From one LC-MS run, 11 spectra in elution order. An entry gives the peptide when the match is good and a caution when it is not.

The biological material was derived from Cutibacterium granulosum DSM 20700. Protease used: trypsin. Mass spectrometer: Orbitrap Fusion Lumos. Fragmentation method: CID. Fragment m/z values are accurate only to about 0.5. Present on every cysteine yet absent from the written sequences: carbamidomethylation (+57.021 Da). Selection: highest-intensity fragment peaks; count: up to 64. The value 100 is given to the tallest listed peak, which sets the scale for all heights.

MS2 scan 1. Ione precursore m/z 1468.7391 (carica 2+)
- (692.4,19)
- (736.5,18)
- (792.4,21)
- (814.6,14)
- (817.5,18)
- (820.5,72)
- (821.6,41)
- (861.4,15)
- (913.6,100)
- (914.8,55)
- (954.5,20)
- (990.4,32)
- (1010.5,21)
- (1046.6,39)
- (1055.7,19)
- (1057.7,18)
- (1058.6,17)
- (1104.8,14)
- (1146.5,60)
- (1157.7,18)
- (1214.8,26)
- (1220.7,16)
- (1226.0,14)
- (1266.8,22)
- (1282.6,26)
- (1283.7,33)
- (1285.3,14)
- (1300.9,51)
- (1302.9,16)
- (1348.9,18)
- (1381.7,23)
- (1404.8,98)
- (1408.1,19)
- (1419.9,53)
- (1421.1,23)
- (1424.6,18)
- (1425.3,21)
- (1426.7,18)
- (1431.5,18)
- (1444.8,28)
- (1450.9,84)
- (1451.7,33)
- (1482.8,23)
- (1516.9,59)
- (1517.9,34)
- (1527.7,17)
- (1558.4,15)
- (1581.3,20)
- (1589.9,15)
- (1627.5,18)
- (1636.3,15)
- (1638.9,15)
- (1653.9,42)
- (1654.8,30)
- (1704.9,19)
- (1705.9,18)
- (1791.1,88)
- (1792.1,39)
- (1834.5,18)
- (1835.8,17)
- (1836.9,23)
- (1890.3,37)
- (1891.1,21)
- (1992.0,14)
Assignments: 814.6 -> y6 | 913.6 -> y7 +V | 1300.9 -> y11 | 1516.9 -> y13 +SE | 1653.9 -> y14 +H | 1791.1 -> y15 +H | 1890.3 -> y16 +V | 820.5 -> b7 | 1046.6 -> b9 +PE | 1419.9 -> b12 +VHH | 1704.9 -> b15-H2O | 1891.1 -> b17-NH3 | 1282.6 -> b11 or y11-H2O | 821.6 -> b7 iso1 | 914.8 -> y7 iso1 | 1421.1 -> b12 iso1 | 1517.9 -> y13 iso1 | 1654.8 -> y14 iso1 | 1705.9 -> b15-H2O iso1 | 1792.1 -> y15 iso1
Likeliest peptide: LVGVQWHPEVHHSESGQDVLEHFLR with an M+1 precursor (0.90)

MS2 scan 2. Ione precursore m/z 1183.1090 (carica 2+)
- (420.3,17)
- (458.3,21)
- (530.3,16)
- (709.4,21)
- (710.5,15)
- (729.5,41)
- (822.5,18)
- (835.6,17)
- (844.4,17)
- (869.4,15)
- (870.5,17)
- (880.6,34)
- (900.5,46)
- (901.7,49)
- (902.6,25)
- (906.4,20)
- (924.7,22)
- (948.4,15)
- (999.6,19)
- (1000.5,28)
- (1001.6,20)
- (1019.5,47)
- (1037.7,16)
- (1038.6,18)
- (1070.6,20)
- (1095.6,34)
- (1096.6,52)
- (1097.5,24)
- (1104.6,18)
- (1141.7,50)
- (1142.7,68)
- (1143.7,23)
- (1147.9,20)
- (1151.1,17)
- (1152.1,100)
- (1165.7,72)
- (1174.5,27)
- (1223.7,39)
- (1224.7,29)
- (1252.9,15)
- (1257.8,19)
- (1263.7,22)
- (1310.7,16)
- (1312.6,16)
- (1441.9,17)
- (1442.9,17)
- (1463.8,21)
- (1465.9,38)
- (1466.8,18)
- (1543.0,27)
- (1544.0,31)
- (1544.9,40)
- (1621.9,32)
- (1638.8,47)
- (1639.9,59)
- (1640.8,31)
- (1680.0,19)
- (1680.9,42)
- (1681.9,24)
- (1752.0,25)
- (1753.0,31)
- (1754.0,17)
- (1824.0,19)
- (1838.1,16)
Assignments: 458.3 -> y4 | 900.5 -> y9 | 999.6 -> y10 +V | 1070.6 -> y11 +A | 1141.7 -> y12 +A | 1544.0 -> y16 | 1680.9 -> y17 +H | 1752.0 -> y18 +A | 1147.9 -> y24++ | 822.5 -> b9 | 1038.6 -> b11 +TN(deam) | 1224.7 -> b13 +AD | 1465.9 -> b16 +AAV | 1310.7 -> y14-NH3 | 1174.5 -> p-H2O++ | 1466.8 -> b16 iso1 | 1681.9 -> y17 iso1 | 1753.0 -> y18 iso1
Likeliest peptide: AGVALMAAHTN(deam)ADAAVGGVNDVLAR (0.40) / AGVALMAAHTNADAAVGGVNDVLAR with an M+1 precursor (0.10) / AGVALMAAHTNADAAVGGVN(deam)DVLAR (0.10)

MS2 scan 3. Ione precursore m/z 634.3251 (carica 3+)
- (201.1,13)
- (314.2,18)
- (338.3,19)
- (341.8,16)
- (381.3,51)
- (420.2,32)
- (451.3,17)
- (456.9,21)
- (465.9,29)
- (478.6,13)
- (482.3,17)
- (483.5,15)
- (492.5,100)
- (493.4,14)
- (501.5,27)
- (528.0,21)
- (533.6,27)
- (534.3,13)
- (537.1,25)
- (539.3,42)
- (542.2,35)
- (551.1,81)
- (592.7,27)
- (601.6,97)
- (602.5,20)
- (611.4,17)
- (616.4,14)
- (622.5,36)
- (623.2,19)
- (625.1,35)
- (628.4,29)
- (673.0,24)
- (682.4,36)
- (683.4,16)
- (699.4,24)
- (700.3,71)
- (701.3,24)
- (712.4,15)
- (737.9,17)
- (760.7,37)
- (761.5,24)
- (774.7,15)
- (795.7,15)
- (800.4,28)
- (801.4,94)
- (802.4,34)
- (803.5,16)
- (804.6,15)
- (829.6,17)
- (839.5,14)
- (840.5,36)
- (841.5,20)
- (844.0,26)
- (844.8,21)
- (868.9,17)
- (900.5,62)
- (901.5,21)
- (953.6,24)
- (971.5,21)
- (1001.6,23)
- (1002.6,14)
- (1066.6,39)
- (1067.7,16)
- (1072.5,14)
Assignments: no ion series assigned
Likeliest peptide: no confident match

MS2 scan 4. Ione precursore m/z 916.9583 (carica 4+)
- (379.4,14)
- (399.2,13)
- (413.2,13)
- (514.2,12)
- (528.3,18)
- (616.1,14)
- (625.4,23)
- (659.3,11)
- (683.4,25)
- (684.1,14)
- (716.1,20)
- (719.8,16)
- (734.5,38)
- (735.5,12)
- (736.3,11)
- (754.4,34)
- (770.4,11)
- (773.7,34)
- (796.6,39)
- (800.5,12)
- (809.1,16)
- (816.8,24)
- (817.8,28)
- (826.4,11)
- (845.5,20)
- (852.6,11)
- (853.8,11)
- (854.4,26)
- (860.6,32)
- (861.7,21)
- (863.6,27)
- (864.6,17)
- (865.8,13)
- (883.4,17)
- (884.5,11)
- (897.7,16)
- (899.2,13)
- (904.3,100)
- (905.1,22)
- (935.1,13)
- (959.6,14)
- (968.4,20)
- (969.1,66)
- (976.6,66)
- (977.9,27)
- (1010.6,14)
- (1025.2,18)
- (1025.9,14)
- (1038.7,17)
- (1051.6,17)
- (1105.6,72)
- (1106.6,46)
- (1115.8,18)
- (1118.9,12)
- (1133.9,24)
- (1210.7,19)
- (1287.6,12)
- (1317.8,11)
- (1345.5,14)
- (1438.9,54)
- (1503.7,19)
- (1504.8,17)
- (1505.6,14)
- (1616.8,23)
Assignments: 773.7 -> y14++ | 860.6 -> y16++ +SS | 904.3 -> y17++ +S | 1025.2 -> y19++ +IE | 684.1 -> y19+++ | 854.4 -> y24+++ | 1345.5 -> y25++ +E | 935.1 -> y26+++ +I | 977.9 -> y27+++ +E | 413.2 -> b4 | 514.2 -> b5 +T | 734.5 -> b7 +GY | 863.6 -> b8 +E | 976.6 -> b9 +I | 1105.6 -> b10 +E | 1503.7 -> b14 | 1616.8 -> b15 +L | 845.5 -> b8-H2O | 959.6 -> y18-H2O++ or b9-NH3 | 1051.6 -> b20-H2O++ or y29+++ | 735.5 -> b7 iso1 | 864.6 -> b8 iso1 | 1106.6 -> b10 iso1 | 1504.8 -> b14 iso1
Likeliest peptide: LAEVTGYEIEPADDLIESSSDN(deam)GAYITVHSAIKR (0.45)

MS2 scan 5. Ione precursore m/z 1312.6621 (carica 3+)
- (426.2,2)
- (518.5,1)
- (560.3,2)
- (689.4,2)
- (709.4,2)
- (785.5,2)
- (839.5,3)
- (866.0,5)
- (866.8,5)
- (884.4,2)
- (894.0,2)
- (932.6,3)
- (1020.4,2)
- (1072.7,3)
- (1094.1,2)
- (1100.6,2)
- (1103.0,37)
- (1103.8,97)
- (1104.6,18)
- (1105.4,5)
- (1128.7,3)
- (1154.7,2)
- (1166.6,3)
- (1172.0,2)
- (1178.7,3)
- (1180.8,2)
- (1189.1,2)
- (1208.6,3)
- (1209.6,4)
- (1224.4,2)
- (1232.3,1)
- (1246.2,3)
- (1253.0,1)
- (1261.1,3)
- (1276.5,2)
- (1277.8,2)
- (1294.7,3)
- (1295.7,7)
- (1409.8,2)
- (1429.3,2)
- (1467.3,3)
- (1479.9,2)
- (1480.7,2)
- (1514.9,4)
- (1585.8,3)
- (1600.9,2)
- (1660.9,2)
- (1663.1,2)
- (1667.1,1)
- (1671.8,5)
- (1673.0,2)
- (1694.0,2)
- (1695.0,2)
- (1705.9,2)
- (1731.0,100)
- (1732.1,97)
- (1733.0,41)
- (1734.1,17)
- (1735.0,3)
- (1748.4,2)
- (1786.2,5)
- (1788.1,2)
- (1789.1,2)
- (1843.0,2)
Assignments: 1731.0 -> y16 | 866.0 -> y16++ | 1788.1 -> y17 +G | 1103.8 -> b21++ | 1209.6 -> b23++ +IV | 1600.9 -> y15-NH3 | 1514.9 -> y29-H2O++ | 1732.1 -> y16 iso1 | 1789.1 -> y17 iso1
Likeliest peptide: TEEGRETSAPILVVDSSQ(deam)TFGIVSDIDDTVISTSLPR (0.30) / TEEGRETSAPILVVDSSQTFGIVSDIDDTVISTSLPR with an M+1 precursor (0.10)
A deamidated peptide is hard to tell from a heavier isotope of the unmodified one.

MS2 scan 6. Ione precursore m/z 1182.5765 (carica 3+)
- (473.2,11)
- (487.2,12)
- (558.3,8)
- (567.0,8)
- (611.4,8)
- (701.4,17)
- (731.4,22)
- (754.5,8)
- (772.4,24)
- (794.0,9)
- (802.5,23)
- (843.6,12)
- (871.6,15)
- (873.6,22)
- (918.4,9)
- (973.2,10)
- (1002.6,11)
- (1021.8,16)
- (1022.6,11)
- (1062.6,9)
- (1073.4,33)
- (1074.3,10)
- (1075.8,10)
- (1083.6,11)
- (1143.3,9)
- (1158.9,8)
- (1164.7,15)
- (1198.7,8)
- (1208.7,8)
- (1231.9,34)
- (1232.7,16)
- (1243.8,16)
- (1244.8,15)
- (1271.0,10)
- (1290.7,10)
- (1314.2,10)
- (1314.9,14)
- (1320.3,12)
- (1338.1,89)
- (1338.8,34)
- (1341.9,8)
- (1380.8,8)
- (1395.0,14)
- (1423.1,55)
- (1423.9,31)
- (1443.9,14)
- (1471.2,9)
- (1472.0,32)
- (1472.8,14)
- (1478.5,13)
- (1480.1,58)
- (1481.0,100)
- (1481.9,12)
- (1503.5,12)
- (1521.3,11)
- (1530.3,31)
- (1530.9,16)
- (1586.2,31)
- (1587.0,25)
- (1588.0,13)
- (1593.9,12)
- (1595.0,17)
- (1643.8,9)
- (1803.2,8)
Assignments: 731.4 -> y6 | 802.5 -> y7 +A | 873.6 -> y8 +A | 1002.6 -> y9 +E | 1073.4 -> y10 +A | 1243.8 -> y12 +GI | 1314.9 -> y13 +A | 1021.8 -> y19++ | 1231.9 -> y23++ | 1338.1 -> y25++ +PD | 1423.1 -> y27++ +GL | 1480.1 -> y28++ +N(deam) | 1586.2 -> y30++ +LV | 487.2 -> b4 | 701.4 -> b6 +VN(deam) | 871.6 -> b8 +GL | 1083.6 -> b10 +PD | 843.6 -> a8 | 1074.3 -> y10 iso1 | 1244.8 -> y12 iso1
Likeliest peptide: LEMLVN(deam)GLPDFGTDVHDVNYAGIAEAAGFHSQR with an M+1 precursor (0.80) / LEMLVNGLPDFGTDVHDVN(deam)YAGIAEAAGFHSQR with an M+1 precursor (0.10)

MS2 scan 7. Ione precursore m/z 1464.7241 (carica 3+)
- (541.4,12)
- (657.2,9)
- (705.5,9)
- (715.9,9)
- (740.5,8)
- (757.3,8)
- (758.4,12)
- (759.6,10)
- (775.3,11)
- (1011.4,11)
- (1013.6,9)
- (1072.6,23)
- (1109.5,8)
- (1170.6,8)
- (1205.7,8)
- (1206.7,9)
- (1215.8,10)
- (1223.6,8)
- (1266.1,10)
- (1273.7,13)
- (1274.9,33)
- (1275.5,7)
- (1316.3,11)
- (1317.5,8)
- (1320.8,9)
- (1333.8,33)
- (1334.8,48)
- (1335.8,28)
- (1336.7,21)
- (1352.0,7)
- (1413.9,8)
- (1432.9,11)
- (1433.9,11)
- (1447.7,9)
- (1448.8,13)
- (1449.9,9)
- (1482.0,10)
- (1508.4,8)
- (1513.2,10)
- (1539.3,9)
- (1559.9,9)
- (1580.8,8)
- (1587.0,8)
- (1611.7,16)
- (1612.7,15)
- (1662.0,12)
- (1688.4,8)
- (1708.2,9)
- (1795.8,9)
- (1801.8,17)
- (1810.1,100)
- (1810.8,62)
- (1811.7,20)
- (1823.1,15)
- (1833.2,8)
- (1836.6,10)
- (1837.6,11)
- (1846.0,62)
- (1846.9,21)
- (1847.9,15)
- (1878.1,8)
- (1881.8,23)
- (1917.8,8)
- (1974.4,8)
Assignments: 1011.4 -> y8 | 1205.7 -> y10 +GH | 1333.8 -> y12 +GA | 1448.8 -> y13 +D | 1273.7 -> y22++ | 1206.7 -> y32+++ | 775.3 -> b8 | 1072.6 -> b11 +PSL | 1846.0 -> b18 | 1559.9 -> y14-H2O | 757.3 -> b8-H2O | 758.4 -> b8-NH3 | 1413.9 -> b14-H2O | 1013.6 -> b20-H2O++ | 1449.9 -> y13 iso1 | 1846.9 -> b18 iso1
Likeliest peptide: AQTFNAAAPSLVFLPTTDPTNNDKWIEDGAGHYGVWVYPK with an M+1 precursor (0.45) / AQTFNAAAPSLVFLPTTDPTNN(deam)DKWIEDGAGHYGVWVYPK (0.05) / AQTFNAAAPSLVFLPTTDPTN(deam)NDKWIEDGAGHYGVWVYPK (0.05)

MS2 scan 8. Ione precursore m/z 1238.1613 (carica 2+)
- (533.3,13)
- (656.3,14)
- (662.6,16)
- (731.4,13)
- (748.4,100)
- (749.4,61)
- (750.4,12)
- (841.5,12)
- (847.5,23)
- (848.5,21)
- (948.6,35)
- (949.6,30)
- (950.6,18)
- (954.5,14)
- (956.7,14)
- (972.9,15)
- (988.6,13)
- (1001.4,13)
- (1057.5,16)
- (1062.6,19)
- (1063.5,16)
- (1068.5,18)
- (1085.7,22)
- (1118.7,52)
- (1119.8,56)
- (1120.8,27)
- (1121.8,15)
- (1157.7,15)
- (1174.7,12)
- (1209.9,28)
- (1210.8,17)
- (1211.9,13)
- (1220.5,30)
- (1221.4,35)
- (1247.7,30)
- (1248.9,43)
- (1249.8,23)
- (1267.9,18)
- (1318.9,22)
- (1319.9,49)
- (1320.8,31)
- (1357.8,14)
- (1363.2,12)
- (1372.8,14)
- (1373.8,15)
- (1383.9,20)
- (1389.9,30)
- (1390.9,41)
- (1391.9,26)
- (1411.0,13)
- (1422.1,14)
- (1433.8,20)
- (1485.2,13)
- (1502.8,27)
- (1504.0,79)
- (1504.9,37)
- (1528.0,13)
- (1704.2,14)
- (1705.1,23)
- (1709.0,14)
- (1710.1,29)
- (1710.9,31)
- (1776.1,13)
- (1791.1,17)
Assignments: 533.3 -> y5 | 662.6 -> y6 +Q(deam) | 1062.6 -> y10 | 1119.8 -> y11 +G | 1248.9 -> y12 +E | 1319.9 -> y13 +A | 1390.9 -> y14 +A | 1504.0 -> y15 +L | 1704.2 -> y17 +SI | 1085.7 -> b11 | 731.4 -> y7-H2O | 1372.8 -> y14-H2O | 1373.8 -> y14-NH3 | 841.5 -> b9-H2O | 954.5 -> b10-H2O | 1068.5 -> b11-NH3 | 1209.9 -> b13-H2O | 1709.0 -> b18-H2O | 1710.1 -> b18-NH3 | 1063.5 -> y10 iso1 | 1120.8 -> y11 iso1 | 1249.8 -> y12 iso1 | 1320.8 -> y13 iso1 | 1391.9 -> y14 iso1 | 1504.9 -> y15 iso1 | 1710.9 -> b18-NH3 iso1
Likeliest peptide: VASQSDLASILAAEGLTVSQ(deam)GTLSR (0.65)

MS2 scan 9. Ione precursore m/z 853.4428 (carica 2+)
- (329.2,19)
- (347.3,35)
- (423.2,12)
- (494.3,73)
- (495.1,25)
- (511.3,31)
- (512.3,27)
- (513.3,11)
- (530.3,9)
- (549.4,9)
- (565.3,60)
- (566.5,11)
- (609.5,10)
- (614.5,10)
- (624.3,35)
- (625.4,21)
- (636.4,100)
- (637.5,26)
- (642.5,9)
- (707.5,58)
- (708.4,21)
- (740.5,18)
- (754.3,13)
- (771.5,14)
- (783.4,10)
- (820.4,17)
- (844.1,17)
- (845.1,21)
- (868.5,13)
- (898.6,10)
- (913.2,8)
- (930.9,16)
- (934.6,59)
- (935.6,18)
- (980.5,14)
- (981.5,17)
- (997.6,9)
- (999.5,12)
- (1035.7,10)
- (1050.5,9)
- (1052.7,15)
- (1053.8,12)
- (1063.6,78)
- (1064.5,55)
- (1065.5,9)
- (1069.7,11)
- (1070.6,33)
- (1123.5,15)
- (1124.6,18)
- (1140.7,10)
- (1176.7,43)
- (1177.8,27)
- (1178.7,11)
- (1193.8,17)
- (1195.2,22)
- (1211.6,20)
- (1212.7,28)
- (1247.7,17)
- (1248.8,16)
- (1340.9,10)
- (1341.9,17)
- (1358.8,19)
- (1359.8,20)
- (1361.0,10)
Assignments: 347.3 -> y3 +EAK | 494.3 -> y4 +F | 565.3 -> y5 +A | 636.4 -> y6 +A | 707.5 -> y7 +A | 820.4 -> y8 +L | 934.6 -> y9 +N | 1063.6 -> y10 +E | 1176.7 -> y11 +I | 1247.7 -> y12 +A | 642.5 -> b6 | 771.5 -> b7 +E | 1069.7 -> b10 +NLA | 1140.7 -> b11 +A | 1211.6 -> b12 +A | 1358.8 -> b13 +F | 511.3 -> b5-H2O | 754.3 -> b7-NH3 | 868.5 -> b8-NH3 | 980.5 -> b9-H2O | 981.5 -> b9-NH3 | 1052.7 -> b10-NH3 | 1123.5 -> b11-NH3 | 624.3 -> y12++ or b6-H2O | 844.1 -> p-H2O++ | 495.1 -> y4 iso1 | 566.5 -> y5 iso1 | 637.5 -> y6 iso1 | 708.4 -> y7 iso1 | 935.6 -> y9 iso1 | 1053.8 -> b10-NH3 iso1 | 1064.5 -> y10 iso1 | 1177.8 -> y11 iso1 | 1248.8 -> y12 iso1 | 1359.8 -> b13 iso1
Likeliest peptide: ELSQAIENLAAAFEAK with an M+1 precursor (0.40) / ELSQAIEN(deam)LAAAFEAK (0.30) / ELSQ(deam)AIENLAAAFEAK (0.15)

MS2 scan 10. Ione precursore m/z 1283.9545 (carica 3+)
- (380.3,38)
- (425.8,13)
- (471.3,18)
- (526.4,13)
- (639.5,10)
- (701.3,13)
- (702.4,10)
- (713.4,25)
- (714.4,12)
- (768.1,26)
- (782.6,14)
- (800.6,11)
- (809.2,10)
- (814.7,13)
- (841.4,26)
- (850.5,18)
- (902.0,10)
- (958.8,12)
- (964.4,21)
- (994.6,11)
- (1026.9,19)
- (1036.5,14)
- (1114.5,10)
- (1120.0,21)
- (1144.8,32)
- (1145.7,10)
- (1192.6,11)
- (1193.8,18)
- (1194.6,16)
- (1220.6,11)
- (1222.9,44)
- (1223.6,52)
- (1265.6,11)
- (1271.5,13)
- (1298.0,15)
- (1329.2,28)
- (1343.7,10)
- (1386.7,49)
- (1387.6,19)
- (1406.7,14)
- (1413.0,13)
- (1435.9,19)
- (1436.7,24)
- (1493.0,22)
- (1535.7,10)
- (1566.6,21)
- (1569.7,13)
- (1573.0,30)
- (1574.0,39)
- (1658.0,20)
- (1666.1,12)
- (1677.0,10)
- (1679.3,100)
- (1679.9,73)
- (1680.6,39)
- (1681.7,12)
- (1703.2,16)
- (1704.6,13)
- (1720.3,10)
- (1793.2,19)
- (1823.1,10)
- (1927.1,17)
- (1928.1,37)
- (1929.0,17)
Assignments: no ion series assigned
Likeliest peptide: not identified

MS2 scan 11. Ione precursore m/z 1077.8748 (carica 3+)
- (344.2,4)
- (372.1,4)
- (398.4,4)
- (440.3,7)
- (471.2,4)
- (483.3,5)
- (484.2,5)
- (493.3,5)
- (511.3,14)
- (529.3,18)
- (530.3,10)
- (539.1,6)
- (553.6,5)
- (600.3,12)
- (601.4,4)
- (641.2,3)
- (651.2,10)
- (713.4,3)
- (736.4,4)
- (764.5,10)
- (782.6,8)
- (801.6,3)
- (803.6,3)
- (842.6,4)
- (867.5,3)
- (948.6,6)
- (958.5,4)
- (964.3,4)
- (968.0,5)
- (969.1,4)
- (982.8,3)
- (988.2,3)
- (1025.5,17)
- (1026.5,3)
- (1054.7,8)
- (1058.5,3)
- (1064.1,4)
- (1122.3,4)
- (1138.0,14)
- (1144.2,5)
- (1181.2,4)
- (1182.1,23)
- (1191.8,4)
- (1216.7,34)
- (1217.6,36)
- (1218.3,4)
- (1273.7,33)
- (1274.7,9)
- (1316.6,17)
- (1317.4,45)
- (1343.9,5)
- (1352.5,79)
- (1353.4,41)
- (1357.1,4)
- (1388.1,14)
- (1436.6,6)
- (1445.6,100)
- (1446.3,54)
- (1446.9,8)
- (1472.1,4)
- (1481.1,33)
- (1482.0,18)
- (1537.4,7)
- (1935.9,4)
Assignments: 736.4 -> y6 | 968.0 -> y17++ | 1138.0 -> y20++ +LLL | 1181.2 -> y21++ +S | 1216.7 -> y22++ +A | 1316.6 -> y24++ +SI | 1352.5 -> y25++ +A | 1388.1 -> y26++ +A | 1445.6 -> y27++ +N(deam) | 1481.1 -> y28++ +A | 1537.4 -> y29++ +L | 1025.5 -> y29+++ | 529.3 -> b6 | 600.3 -> b7 +A | 958.5 -> b11 | 1058.5 -> y9-H2O | 440.3 -> b5-H2O | 511.3 -> b6-H2O | 1054.7 -> b12-NH3 | 1182.1 -> b24-H2O++ | 601.4 -> b7 iso1
Likeliest peptide: SALAN(deam)AASIASLLLTTETLVVDKPDDEDDDK (0.80)